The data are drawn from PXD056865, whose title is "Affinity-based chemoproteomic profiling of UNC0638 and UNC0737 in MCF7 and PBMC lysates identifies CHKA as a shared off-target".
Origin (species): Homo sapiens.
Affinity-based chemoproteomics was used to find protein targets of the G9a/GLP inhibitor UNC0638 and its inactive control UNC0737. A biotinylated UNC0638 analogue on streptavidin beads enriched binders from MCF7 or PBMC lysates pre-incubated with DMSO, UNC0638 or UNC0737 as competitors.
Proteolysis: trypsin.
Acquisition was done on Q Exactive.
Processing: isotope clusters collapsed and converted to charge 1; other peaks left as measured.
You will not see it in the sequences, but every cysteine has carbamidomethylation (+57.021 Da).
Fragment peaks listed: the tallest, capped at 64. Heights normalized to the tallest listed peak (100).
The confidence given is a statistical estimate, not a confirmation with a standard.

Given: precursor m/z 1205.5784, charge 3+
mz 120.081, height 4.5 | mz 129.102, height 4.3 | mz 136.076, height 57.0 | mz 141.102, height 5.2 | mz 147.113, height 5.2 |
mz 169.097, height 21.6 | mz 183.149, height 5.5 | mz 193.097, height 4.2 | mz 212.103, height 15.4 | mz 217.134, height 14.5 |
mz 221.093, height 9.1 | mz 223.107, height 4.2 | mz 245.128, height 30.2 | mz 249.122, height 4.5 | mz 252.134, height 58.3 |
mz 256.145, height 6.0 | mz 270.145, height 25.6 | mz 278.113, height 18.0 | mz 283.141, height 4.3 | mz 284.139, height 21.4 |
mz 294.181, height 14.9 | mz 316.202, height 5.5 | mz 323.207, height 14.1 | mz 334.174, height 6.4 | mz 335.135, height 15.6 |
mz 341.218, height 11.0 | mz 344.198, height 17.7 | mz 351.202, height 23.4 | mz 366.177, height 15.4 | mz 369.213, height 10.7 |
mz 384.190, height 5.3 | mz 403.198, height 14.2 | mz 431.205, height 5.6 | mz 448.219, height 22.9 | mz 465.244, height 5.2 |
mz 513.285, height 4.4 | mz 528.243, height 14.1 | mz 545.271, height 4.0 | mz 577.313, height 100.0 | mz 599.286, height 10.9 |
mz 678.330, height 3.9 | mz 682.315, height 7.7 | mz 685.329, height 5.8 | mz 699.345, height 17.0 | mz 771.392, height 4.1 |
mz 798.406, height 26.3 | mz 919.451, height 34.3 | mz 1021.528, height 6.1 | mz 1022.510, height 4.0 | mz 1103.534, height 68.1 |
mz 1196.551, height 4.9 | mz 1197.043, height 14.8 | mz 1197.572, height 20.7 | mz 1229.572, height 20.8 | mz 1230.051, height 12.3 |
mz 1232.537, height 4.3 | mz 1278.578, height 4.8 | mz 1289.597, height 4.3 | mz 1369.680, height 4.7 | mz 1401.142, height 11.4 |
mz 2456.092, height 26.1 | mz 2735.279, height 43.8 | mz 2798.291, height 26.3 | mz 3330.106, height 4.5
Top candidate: IGYNPATVPFVPISGWHGDNM[Oxidation]LEPSPNMPWFK - 0.90
Modified residues: oxidation on M21; Molecular formula: C169H240N40O45S2; Explained intensity: 69%; Bonds covered: 9 of 31; Protein: Elongation factor 1-alpha 2 (EEF1A2, Q05639); Organism: Homo sapiens
Assigned peaks:
- 120.081: F immonium
- 129.102: y1-H2O+
- 136.076: Y immonium
- 141.102: internal-PA-CO
- 147.113: y1+
- 169.097: internal-PA
- 193.097: internal-GY-CO
- 212.103: internal-NP
- 217.134: internal-PF-CO
- 221.093: internal-GY
- 245.128: internal-PF
- 252.134: internal-PAT-H2O
- 256.145: internal-PW-CO
- 270.145: internal-PAT
- 278.113: internal-YN
- 283.141: internal-NPA
- 284.139: internal-PW
- 294.181: y2+
- 334.174: b3+
- 335.135: internal-GYN
- 344.198: internal-VPF
- 369.213: internal-PATV
- 384.190: internal-NPAT
- 431.205: internal-PWF
- 448.219: b4+
- 528.243: b5-NH3+
- 545.271: b5+
- 577.313: y4+
- 599.286: b6-NH3+
- 678.330: internal-PISGWH
- 699.345: b7-H2O+
- 798.406: b8-H2O+
- 919.451: y7+
- 1103.534: y9+
- 2456.092: y21+